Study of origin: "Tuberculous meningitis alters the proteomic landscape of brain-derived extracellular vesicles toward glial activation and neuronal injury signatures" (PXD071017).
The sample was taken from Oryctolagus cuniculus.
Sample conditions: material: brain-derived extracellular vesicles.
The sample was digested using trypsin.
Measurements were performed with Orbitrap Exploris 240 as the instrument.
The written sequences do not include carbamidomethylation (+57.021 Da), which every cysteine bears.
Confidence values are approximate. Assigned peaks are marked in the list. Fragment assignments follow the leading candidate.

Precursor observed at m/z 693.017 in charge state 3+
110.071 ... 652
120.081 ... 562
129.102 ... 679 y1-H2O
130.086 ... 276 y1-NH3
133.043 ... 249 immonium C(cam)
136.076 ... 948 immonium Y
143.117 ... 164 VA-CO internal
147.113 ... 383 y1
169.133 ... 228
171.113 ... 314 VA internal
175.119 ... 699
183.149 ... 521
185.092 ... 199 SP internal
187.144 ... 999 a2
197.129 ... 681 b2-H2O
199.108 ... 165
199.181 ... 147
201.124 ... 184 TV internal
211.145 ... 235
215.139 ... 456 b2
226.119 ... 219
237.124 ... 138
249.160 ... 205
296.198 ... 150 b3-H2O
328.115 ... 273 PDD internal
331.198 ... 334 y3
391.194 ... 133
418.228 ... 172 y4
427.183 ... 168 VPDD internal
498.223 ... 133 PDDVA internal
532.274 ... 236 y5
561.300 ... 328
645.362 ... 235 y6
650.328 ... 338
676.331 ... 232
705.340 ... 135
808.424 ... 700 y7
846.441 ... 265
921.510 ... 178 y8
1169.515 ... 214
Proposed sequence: LTVPDDVAANCIYINSPSK [90%]
Molecular formula: C90H145N23O31S
Explained intensity: 60%
Protein's organism: Oryctolagus cuniculus
Measured neutral mass: 2076.029 Da